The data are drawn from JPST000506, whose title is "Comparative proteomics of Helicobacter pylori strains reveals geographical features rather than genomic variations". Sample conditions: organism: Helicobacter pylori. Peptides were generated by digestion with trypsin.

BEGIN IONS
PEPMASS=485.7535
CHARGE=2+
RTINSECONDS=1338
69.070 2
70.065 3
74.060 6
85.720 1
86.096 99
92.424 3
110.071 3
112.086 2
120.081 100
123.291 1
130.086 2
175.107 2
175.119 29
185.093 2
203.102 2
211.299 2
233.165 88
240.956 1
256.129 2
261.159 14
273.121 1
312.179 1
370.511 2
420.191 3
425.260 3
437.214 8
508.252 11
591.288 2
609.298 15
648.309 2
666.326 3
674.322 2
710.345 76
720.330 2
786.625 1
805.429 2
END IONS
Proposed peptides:
1. FITTAFDR | 99%
Modifications: none; Chemical formula: C45H67N11O13; Precursor mass error: +0.5 ppm; Intensity explained: 92%; Precursor neutral mass: 969.492 Da; Order not fixed by the main ion series: F1-I2, F6-D7
Interpreted peaks:
175.119	y1
437.214	y3
508.252	y4
609.298	y5
710.345	y6
261.159	b2
273.121	y2-NH3
420.191	y3-NH3
591.288	y5-H2O
233.165	a2
175.107	internal TT-CO
185.093	internal TT-H2O
203.102	internal TT
74.060	Imm-T
86.096	Imm-L/I
112.086	Imm-R-NH3
120.081	Imm-F